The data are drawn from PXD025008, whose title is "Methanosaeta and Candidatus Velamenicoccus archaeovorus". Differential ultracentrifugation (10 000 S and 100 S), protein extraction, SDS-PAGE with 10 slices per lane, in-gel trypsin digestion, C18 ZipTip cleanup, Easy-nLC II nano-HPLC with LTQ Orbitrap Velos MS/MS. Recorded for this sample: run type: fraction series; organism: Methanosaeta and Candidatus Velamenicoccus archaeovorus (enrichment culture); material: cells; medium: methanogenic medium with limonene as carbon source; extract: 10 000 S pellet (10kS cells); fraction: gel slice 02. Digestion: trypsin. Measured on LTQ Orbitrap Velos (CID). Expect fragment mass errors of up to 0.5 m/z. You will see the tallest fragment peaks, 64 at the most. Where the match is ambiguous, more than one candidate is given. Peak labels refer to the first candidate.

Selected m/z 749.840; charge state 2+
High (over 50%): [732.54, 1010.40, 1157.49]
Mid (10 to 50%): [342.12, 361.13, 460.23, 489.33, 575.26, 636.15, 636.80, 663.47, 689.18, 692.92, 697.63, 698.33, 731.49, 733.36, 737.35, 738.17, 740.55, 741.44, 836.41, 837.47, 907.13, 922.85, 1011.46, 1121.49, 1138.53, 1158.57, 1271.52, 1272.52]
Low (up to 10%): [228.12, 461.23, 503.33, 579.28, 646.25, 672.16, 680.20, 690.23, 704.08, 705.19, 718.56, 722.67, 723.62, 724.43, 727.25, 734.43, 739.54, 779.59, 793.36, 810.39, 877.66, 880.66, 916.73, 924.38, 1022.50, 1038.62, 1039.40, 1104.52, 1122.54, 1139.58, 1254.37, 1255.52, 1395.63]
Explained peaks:
m/z 228.12: b2
m/z 342.12: b3
m/z 361.13: y3
m/z 460.23: y4
m/z 489.33: b4
m/z 575.26: y5
m/z 579.28: y9 2+
m/z 646.25: b5-NH3
m/z 663.47: b5
m/z 689.18: y6
m/z 690.23: y6 iso1
m/z 692.92: y11 2+
m/z 793.36: b6-NH3
m/z 810.39: b6
m/z 836.41: y7
m/z 837.47: y7 iso1
m/z 924.38: b7
m/z 1010.40: y8
m/z 1011.46: y8 iso1
m/z 1022.50: b8-NH3
m/z 1039.40: b8
m/z 1121.49: b9-NH3
m/z 1122.54: b9-NH3 iso1
m/z 1138.53: b9
m/z 1157.49: y9
m/z 1158.57: y9 iso1
m/z 1271.52: y10
m/z 1272.52: y10 iso1
Peptide: NLNFC[Propionamide]FNDVGER
Probability correct: 99%
Chemical formula: C64H95N19O21S
Theoretical neutral mass: 1497.6671 Da
Bonds covered: 9 of 11
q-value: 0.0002